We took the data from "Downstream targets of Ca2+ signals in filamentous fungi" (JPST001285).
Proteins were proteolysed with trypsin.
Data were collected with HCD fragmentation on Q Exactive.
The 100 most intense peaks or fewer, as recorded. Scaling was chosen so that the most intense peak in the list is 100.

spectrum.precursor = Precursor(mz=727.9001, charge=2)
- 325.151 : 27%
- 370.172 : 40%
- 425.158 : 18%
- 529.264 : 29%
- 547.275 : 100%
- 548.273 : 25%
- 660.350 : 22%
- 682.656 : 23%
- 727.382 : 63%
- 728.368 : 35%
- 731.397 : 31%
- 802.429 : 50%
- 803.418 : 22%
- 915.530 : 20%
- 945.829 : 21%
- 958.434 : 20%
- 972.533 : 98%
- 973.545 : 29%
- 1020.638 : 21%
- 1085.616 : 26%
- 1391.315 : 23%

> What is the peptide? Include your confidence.
SPANLGLAALPTSDK (high, 90%)

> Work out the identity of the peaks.
370.172 is b4+ | 529.264 is y5-H2O+ | 547.275 is y5+ | 660.350 is y6+ | 731.397 is y7+ | 802.429 is y8+ | 915.530 is y9+ | 972.533 is y10+ | 973.545 is y10+ iso1 | 1085.616 is y11+

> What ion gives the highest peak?
The ion at m/z 547.275 is y5+, corresponding to the last 5 residues (PTSDK), charge 1+.

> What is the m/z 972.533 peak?
The peak at m/z 972.533 comes from y10+, that is, the last 10 residues (GLAALPTSDK), charge 1+.

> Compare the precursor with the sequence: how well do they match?
The m/z should be 727.8961 in theory, so the error is +5.5 ppm.